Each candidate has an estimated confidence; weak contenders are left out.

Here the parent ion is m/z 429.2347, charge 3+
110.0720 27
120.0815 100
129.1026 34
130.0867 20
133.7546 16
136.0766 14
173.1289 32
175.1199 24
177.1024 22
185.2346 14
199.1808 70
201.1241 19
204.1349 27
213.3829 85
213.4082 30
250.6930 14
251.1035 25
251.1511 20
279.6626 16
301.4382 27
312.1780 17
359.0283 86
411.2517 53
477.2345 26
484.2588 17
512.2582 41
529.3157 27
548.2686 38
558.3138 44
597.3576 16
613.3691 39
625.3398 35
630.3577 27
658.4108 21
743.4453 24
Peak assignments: 204.1349 -> y2 +GK; 477.2345 -> y5 +GSE; 548.2686 -> y6 +A; 251.1511 -> b2 +HL; 512.2582 -> b4 +FN; 625.3398 -> b5 +I; 129.1026 -> y1-H2O; 130.0867 -> y1-NH3; 110.0720 -> imm H; 120.0815 -> imm F
Rank 1: HLFNILAGSEGK
Probability correct: 0.99
Could also be: nothing close
Modifications: none
Monoisotopic mass: 1284.6826 Da
Mass error: -0.3 ppm
From protein: Stalled ribosome sensor GCN1 (gcn1, A0AC58G8S1)
Residues: 343-354
Order not shown by the fragments: H1-L2, F3-N4, G8-E10, G11-K12

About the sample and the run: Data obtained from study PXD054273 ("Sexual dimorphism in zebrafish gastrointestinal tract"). The sample material stems from Danio rerio. The proteins had been digested by trypsin. Fragmentation was carried out by HCD, with Q Exactive HF as the instrument.